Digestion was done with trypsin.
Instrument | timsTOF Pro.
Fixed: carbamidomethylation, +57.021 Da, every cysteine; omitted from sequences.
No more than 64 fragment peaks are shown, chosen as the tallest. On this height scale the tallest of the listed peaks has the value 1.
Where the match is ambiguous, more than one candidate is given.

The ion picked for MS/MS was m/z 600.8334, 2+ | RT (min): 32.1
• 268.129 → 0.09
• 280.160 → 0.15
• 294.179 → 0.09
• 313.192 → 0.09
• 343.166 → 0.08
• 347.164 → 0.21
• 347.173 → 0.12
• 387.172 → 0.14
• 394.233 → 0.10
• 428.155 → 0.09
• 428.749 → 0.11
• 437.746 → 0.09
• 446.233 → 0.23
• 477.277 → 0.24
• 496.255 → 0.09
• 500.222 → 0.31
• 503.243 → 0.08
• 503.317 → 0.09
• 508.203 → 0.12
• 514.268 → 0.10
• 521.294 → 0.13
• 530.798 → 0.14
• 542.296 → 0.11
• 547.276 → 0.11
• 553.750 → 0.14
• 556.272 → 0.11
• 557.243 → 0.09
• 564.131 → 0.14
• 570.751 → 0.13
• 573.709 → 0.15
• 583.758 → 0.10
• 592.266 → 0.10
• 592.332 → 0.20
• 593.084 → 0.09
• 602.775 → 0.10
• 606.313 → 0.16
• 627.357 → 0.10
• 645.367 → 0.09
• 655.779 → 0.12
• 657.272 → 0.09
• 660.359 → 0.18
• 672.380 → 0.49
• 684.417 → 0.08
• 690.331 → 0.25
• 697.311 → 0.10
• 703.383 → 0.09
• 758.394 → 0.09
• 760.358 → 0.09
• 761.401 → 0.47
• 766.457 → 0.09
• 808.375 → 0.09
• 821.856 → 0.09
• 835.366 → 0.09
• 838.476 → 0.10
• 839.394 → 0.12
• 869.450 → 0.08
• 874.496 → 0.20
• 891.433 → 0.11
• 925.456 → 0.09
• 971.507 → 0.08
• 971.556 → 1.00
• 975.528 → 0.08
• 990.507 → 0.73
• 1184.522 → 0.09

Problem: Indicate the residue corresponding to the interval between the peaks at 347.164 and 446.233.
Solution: gap=99.069; residue=valine (V); residue mass=99.068

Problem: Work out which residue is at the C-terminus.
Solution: Arginine, i.e. R.

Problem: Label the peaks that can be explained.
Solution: 347.164 = y3+; 446.233 = y4+; 547.276 = y5+; 660.359 = y6+; 761.401 = y7+; 874.496 = y8+; 437.746 = y8++; 971.556 = y9+; 428.749 = y8-H2O++; 477.277 = y9-H2O++

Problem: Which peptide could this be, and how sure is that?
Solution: AASPITITVGDR, very strong

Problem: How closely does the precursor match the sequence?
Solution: Taking 600.8328 as the calculated m/z, the error equals +1.0 ppm.